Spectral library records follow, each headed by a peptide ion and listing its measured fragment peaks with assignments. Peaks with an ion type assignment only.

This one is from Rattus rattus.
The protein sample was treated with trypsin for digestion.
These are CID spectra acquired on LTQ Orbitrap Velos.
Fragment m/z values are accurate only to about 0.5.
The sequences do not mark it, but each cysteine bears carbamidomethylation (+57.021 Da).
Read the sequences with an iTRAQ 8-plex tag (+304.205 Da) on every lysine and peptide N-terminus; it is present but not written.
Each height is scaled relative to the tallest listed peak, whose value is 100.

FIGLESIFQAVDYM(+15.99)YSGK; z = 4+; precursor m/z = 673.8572
(451.4 22) "y1"
(508.3 56) "y2"
(509.4 11) "y2 13C"
(535.0 11) "y6^2"
(565.5 16) "b2"
(592.4 15) "y7^2"
(595.4 45) "y3"
(596.4 12) "y3 13C"
(606.6 9) "b8^2"
(622.4 16) "b3"
(642.1 42) "y8^2"
(706.2 63) "b10^2"
(732.5 8) "y10-H2O^2"
(735.5 12) "b4"
(741.7 37) "y10^2"
(755.7 15) "b11^2"
(758.5 31) "y4"
(759.5 13) "y4 13C"
(813.3 10) "b12^2"
(815.2 100) "y11^2"
(864.6 17) "b5"
(871.6 7) "y12^2"
(933.6 24) "b6-H2O"
(934.6 14) "b6-H2O 13C"
(951.7 14) "b6"
(968.0 7) "b14^2"
(1064.7 29) "b7 or y16^2"
Certainty: secure, 99%